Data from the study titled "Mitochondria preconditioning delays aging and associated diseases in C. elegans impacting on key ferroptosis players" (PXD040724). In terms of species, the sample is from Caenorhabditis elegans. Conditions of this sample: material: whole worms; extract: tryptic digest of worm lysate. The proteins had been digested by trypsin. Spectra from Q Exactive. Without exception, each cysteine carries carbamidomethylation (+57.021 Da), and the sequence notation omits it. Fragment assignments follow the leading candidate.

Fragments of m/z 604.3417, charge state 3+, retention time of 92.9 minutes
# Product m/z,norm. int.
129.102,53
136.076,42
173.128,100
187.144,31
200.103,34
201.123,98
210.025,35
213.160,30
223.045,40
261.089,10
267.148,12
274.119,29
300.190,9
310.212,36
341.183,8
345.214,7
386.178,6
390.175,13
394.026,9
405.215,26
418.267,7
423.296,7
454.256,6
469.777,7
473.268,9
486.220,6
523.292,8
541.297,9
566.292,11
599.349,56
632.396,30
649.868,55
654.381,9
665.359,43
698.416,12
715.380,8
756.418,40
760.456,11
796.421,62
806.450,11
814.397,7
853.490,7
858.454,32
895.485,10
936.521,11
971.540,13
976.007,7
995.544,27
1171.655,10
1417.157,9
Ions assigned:
599.349	y6
698.416	y7 +V
858.454	y8 +C
971.540	y9 +I
1171.655	y11 +TV
756.418	y14^2 +PDK
201.123	b2 +SI
300.190	b3 +V
129.102	y1-18
853.490	y16-18^2
173.128	a2
310.212	internal IVP
341.183	internal PDK
541.297	internal PDKTV
654.381	internal PDKTVI
Suggested sequence: SIVPDKTVICVPNVAAK
Estimated confidence: very likely, 90%
Runners-up: -
PTMs: only the fixed ones
Theoretical neutral mass: 1810.0023 Da
Mass error: +0.6 ppm
Explained intensity: 42%
Bond coverage: 7 of 16
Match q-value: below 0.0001
Protein: TBC1 domain family member 15 (tbc-14, A0A164D380)
Species: Caenorhabditis elegans